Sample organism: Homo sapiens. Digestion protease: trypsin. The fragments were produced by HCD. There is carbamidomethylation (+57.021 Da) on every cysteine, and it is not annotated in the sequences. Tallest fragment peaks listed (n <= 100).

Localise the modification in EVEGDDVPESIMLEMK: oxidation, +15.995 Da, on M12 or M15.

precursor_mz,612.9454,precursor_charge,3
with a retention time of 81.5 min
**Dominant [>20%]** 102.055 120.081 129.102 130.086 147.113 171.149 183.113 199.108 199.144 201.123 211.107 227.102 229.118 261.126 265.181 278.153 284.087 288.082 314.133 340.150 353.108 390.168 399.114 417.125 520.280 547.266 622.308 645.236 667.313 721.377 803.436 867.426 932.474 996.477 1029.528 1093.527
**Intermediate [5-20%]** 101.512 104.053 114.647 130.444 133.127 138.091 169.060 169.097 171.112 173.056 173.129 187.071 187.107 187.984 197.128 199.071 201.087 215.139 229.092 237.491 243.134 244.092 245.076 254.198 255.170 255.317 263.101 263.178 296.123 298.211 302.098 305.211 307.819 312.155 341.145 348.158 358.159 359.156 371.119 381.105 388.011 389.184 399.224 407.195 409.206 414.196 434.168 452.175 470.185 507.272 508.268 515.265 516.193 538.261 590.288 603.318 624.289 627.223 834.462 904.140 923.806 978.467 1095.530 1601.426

Localization to M12 is in line with y2 at 278.153, y3 at 407.195 and y4 at 520.280; localization to M15 is not. EVEGDDVPESIM[+15.9949]LEMK, with M12 as the site.

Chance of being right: 99%
Annotated peaks:
y1	147.113
y2	278.153
y3	407.195
y4	520.280
y5	667.313
y7	867.426
y8	996.477
y9	1093.527
y9²⁺	547.266
b2	229.118
b3	358.159
b6	645.236
y1-H2O	129.102
y1-NH3	130.086
y2-NH3	261.126
y3-H2O	389.184
y3-NH3	390.168
y5-CH4SO	603.318
y7-CH4SO	803.436
y8-CH4SO	932.474
y8-H2O	978.467
y9-CH4SO	1029.528
y9-CH4SO²⁺	515.265
y9-H2O²⁺	538.261
b2-H2O	211.107
b3-H2O	340.150
b6-H2O	627.223
a1	102.055
a2	201.123
int EGD-H2O	284.087
int GDD	288.082
int PES-H2O	296.123
int EGD	302.098
int DVP	312.155
int PES	314.133
int SIM[+15.9949]	348.158
int EGDD	417.125
imm M	104.053